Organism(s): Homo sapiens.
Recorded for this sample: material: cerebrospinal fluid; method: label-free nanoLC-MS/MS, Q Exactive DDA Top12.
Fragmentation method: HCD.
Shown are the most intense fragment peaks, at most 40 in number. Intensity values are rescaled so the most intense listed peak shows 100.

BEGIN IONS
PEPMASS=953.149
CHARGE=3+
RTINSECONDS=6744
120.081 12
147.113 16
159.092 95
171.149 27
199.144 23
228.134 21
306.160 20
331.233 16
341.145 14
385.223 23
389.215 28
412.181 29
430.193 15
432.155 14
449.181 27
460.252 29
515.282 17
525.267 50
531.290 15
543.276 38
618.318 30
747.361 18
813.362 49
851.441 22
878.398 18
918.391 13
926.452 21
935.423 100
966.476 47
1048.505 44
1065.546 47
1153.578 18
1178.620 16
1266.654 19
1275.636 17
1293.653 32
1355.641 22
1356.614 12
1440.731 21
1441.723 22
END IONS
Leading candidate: AGTEALPDGLSVEDILNLLGMESAANQK with an M+1 precursor
Match confidence: 90%
Modifications: none; Matched intensity: 52%; Bond coverage: 14 of 27; Protein: Secretogranin-2 (SCG2, P13521); Species: Homo sapiens; Order taken from the database: A1-A5, P7-L10, S11-D14, N17-L18, N26-Q27
Marked peaks: y1 (147.113), int(LN) (228.134), b4-H2O (341.145), y3 (389.215), b5-H2O (412.181), b5 (430.193), y4 (460.252), a6 (515.282), b6-H2O (525.267), y5 (531.290), b6 (543.276), y6 (618.318), y7 (747.361), y8 (878.398), y9-NH3 (918.391), y9 (935.423), y18^2 (966.476), y10 (1048.505), y12 (1275.636), b14 (1355.641)